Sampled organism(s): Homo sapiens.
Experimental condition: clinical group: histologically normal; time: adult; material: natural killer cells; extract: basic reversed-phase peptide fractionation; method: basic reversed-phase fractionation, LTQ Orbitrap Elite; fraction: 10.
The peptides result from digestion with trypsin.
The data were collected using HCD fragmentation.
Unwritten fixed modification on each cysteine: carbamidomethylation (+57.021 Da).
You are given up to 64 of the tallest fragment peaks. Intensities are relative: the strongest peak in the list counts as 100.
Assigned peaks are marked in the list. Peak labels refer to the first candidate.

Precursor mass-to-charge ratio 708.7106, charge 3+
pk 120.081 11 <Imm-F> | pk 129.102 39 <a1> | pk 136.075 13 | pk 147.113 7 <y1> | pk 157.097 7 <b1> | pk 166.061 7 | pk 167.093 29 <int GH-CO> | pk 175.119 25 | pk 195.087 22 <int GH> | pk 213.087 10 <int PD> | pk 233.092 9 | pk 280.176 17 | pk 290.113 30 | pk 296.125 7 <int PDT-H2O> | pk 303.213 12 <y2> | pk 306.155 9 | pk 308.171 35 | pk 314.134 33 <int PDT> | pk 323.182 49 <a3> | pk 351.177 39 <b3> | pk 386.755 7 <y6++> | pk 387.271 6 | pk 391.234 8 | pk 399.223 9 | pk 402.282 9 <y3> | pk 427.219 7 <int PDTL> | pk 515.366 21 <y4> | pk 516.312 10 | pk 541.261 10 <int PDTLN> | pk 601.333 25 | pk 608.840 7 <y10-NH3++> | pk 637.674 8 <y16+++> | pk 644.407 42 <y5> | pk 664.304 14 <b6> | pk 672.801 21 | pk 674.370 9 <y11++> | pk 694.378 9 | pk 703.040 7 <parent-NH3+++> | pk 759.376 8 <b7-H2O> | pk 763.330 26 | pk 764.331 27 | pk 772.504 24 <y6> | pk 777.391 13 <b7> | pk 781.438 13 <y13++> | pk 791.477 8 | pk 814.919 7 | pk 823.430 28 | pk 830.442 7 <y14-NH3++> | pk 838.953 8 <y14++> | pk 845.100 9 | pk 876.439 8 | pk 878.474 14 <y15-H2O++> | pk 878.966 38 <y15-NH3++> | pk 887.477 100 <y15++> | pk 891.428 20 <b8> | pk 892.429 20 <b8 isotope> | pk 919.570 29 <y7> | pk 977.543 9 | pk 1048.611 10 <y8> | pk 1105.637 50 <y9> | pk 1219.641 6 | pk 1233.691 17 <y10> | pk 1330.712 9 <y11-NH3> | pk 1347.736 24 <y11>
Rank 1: [+43.0058]-LGHPDTLNQGEFKELVRK (99%)
Formula: C93H150N28O29
Theoretical neutral mass: 2123.1124 Da
Explained intensity: 69%
Neutral mass: 2123.110 Da